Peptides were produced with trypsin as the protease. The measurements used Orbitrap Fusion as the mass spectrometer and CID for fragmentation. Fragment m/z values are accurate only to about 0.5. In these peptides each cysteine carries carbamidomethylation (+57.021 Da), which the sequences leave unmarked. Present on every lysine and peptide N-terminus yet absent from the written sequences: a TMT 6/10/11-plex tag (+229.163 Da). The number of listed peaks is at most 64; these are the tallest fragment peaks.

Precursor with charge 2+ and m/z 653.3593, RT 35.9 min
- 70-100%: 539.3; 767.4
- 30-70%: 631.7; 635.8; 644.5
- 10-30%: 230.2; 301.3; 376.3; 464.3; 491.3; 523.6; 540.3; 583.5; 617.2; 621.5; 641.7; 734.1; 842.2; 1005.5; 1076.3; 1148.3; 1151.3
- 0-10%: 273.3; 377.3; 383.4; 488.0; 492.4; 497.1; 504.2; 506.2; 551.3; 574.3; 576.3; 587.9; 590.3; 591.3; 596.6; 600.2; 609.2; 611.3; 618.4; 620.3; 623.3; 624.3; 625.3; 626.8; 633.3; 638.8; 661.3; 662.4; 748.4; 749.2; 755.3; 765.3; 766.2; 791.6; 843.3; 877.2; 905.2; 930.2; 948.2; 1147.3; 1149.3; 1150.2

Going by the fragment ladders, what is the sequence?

Given a precursor m/z of 653.3593 and a charge of 2+, the neutral mass equals 1304.704 Da.

Start at 19.018 (water plus a proton) and follow the y series from the C-terminus:
y1 376.3: +357.3 = K(+229.16)
y2 539.3: +163.0 = Y
y ion 1005.5: +466.2 = a gap, left open
From the final y ion to the whole peptide (MH+): 300.2 = A with the terminal +229.16

Reading the b ions from the N-terminus, with a proton (1.007) as the start:
b1 301.3: +300.3 = A with the terminal +229.16
b2 464.3: +163.0 = Y
b3 551.3: +87.0 = S
b5 767.4: +216.1 = a mass that would fit D + T, or E + S
Between the last b ion and the whole peptide (MH+ - H2O): 520.3 = a mass that would fit K(+229.16) + Y

The steps fix AYS[gap 216.1]YK, where a mass stands for residues that they leave open.

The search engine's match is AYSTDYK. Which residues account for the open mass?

Gap 216.1 -> TD (216.075)
The peptide's calculated mass is 1304.702 Da.

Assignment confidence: 95%
Assigned peaks: 376.3 y1+, 539.3 y2+, 1005.5 y6+, 301.3 b1+, 464.3 b2+, 551.3 b3+, 767.4 b5+, 273.3 a1+, 624.3 a4+, 644.5 precursor-H2O++, 377.3 y1+ M+1, 540.3 y2+ M+1